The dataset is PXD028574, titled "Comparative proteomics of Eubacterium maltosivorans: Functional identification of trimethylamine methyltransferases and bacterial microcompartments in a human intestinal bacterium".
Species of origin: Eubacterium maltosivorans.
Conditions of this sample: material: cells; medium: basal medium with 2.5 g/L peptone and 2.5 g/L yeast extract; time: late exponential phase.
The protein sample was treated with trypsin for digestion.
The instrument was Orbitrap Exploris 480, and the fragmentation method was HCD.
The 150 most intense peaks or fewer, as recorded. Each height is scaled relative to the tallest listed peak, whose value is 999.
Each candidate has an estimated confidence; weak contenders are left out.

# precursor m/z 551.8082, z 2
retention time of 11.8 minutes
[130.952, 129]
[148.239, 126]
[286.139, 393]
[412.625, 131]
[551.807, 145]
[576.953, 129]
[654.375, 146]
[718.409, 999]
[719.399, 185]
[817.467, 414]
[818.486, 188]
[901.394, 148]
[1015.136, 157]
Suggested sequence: DGLVGSELKGK 0.60
Ion assignments: 286.139 b3, 551.807 precursor++, 718.409 y7, 817.467 y8